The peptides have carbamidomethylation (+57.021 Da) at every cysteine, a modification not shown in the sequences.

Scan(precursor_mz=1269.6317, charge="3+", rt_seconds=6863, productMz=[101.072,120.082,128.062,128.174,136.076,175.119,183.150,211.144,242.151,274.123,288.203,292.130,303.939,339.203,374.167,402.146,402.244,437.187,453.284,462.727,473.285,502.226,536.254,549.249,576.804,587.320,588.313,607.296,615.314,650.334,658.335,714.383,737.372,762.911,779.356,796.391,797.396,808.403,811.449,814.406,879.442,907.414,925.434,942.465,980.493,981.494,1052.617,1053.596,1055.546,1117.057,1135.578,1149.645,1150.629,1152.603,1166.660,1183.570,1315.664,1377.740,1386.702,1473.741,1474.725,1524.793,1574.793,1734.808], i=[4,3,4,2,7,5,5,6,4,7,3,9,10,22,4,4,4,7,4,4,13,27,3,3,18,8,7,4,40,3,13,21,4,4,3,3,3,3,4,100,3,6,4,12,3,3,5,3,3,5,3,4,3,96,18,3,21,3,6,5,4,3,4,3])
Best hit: (pyro)-QVYQIVKPLNPNFCFLQCTSAYPLQPEDANLR
Confidence: almost certain, 99%
Modified residues: cyclisation to pyroglutamate on the N-terminus
Calculated monoisotopic mass: 3805.8596 Da
Precursor error: +3.6 ppm
Share of listed intensity explained: 86%
Backbone bonds with an ion: 22 of 31
From protein: N-acetylneuraminate-9-phosphate synthase (Nans, Q99J77)
Residues: 167-198
Precursor neutral mass: 3805.873 Da
Residues the ladder does not order: Q1-Y3, K7-L9, P11-N12, C14-Q17, P26-E27
Peak labels: 101.072 = imm(Q); 120.082 = imm(F); 136.076 = imm(Y); 175.119 = y1; 183.150 = int. PL-CO; 211.144 = int. PL; 242.151 = int. QI; 288.203 = y2; 292.130 = int. YQ; 339.203 = int. PLQ; 374.167 = b3; 402.244 = y3; 453.284 = int. KPLN; 462.727 = y8-H2O++; 473.285 = y4; 502.226 = b4; 549.249 = int. CFLQ; 576.804 = y10++; 587.320 = a5; 588.313 = y5; 615.314 = b5; 658.335 = y11++; 714.383 = b6; 737.372 = y13++; 762.911 = b13++; 779.356 = int. PNFCFL; 796.391 = y7-H2O; 814.406 = y7; 925.434 = y8-NH3; 942.465 = y8; 1052.617 = b9; 1055.546 = y9; 1117.057 = b18++; 1135.578 = y10-NH3; 1152.603 = y10; 1166.660 = b10; 1315.664 = y11; 1377.740 = b12; 1386.702 = y12; 1473.741 = y13; 1574.793 = y14; 1734.808 = y15

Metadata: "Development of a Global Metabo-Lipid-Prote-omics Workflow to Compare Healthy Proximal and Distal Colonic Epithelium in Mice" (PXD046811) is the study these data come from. The sample was sourced from Mus musculus. The sample: genotype: wild type; health: healthy. Protease for the digest: trypsin. Fragmentation by HCD; spectra measured on Q Exactive HF-X.